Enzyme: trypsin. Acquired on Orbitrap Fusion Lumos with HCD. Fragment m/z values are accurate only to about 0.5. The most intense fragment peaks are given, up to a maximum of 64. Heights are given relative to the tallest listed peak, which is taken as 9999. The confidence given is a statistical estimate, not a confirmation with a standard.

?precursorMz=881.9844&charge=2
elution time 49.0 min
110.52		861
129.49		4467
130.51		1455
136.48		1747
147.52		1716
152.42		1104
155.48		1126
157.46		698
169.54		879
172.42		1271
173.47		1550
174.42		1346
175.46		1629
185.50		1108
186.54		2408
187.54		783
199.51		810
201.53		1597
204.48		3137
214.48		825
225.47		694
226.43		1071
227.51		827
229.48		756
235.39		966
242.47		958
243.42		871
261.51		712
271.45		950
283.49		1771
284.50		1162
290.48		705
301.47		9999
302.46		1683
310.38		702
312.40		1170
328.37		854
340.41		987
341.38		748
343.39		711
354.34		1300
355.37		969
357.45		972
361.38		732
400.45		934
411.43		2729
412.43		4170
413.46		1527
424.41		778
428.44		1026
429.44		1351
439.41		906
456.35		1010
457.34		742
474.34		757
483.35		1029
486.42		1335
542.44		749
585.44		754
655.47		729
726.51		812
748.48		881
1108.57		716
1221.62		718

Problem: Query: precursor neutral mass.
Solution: Neutral mass: 1761.954 Da; formula: (m/z − 1.00728) × 2.

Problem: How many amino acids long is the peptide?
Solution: 16 residues long.

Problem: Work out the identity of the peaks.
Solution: {"147.52": "y1 +K", "204.48": "y2 +G", "301.47": "y3 +P", "429.44": "y4 +Q", "542.44": "y5 +I", "655.47": "y6 +L", "726.51": "y7 +A", "186.54": "b2 +GK", "357.45": "b4 +GN", "456.35": "b5 +V", "585.44": "b6 +E", "748.48": "b7 +Y", "129.49": "y1-H2O", "283.49": "y3-H2O", "411.43": "y4-H2O", "412.43": "y4-NH3", "169.54": "b2-NH3", "225.47": "b3-H2O", "226.43": "b3-NH3", "340.41": "b4-NH3", "439.41": "b5-NH3", "428.44": "a5", "136.48": "imm. Y", "413.46": "y4-NH3 13C"}

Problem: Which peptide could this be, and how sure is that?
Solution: GKGNVEYW[Trp->Kynurenin]VALIQPGK
Assignment confidence: 85%
Other contenders: anything else (confidence 15%)